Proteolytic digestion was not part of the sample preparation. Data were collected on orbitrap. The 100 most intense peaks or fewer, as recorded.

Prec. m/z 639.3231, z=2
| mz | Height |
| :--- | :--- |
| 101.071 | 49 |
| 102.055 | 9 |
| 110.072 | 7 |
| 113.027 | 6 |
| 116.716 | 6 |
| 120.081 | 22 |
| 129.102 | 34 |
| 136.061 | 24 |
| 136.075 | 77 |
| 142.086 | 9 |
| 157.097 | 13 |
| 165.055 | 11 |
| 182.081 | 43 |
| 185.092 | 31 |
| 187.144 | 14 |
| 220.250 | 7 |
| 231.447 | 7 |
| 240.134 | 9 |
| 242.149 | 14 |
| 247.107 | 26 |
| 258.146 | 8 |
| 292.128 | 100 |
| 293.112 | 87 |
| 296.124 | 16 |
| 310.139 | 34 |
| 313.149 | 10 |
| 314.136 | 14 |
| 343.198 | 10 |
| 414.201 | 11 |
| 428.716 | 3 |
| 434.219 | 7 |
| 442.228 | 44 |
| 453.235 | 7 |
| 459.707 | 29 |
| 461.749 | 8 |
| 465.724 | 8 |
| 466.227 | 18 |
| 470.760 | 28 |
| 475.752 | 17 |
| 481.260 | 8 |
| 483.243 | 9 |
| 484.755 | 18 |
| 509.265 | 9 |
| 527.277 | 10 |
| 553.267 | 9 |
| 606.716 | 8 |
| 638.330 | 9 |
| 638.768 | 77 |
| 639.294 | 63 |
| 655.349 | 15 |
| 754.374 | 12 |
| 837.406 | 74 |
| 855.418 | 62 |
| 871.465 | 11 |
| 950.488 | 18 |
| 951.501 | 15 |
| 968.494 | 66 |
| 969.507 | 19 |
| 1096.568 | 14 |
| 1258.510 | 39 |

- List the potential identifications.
  PSEKPSQTLQY
Chance of being right: 0.99
Competing matches: none found

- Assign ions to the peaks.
  Q immonium at 101.07; E immonium at 102.06; Y immonium at 136.08; a2 at 157.10; y1 at 182.08; b2 at 185.09; internal-EK-H2O at 240.13; internal-LQ at 242.15; internal-EK at 258.15; y2-H2O at 292.13; y2-NH3 at 293.11; b3-H2O at 296.12; y2 at 310.14; internal-PSQ at 313.15; b3 at 314.14; internal-QTL at 343.20; internal-PSQT at 414.20; b4 at 442.23; b9-H2O^2+ at 475.75; b9^2+ at 484.76; b7 at 754.37; b8-H2O at 837.41; b8 at 855.42; b9-H2O at 950.49; b9 at 968.49; b10 at 1096.57

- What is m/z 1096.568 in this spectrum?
  You are looking at b10 at m/z 1096.568, which corresponds to the first 10 residues (PSEKPSQTLQ), charge 1+.

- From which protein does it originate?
  B-cell CLL/lymphoma 9 protein (BCL9, O00512), residues 1241 to 1251.

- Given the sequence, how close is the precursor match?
  Calculation gives m/z 639.3222, hence an error of +1.3 ppm.

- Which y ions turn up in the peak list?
  y1 and y2.